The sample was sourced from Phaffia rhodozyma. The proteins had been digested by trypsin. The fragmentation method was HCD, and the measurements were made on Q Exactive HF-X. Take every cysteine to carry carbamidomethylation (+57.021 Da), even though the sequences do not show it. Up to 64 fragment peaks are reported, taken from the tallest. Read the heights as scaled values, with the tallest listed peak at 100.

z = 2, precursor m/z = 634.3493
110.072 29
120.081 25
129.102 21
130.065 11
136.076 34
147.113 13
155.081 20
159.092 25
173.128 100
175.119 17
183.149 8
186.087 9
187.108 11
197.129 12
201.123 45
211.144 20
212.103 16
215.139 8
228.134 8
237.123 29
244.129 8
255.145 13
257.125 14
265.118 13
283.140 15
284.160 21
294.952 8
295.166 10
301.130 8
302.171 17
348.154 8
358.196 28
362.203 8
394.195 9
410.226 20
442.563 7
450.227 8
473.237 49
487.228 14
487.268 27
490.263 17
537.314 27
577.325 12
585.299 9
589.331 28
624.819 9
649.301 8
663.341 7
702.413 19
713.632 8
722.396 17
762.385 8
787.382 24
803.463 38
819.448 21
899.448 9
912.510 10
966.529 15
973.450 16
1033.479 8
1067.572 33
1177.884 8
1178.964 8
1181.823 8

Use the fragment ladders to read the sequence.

The precursor has m/z 634.3493 and charge 2+, which gives a neutral mass of 1266.684 Da.

y series, read from the C-terminus, starting from water plus a proton (19.018):
y1 147.113: +128.095 = K
y3 362.203: +215.090 = tentatively N + T, or Q + S, order unknown
y4 490.263: +128.060 = Q
y5 589.331: +99.068 = V
y6 702.413: +113.082 = L/I
y7 803.463: +101.050 = T
y8 966.529: +163.066 = Y
y9 1067.572: +101.043 = T
Interval from the last y ion to the full peptide (MH+): 200.12 = tentatively L/I + S, or T + V, order unknown

b ions read from the N-terminal end; the starting point is a proton (1.007):
b2 201.123: +200.116 = tentatively L/I + S, or T + V, order unknown
b3 302.171: +101.048 = T

That gives {200.116}TYTLVQ{215.090}K; these steps do not settle the rest. Each L may be isoleucine.

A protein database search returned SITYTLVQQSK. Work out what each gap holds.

Gap 200.116 -> SI (200.116)
Gap 215.090 -> QS (215.091)
Total: 1266.682 Da calculated, 1266.684 Da from the precursor.

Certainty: 99%
Fragment matches: 147.113: y1+, 362.203: y3+, 490.263: y4+, 589.331: y5+, 295.166: y5++, 702.413: y6+, 803.463: y7+, 966.529: y8+, 1067.572: y9+, 201.123: b2+, 302.171: b3+, 129.102: y1-H2O+, 473.237: y4-NH3+, 284.160: b3-H2O+, 173.128: a2+, 136.076: Y immonium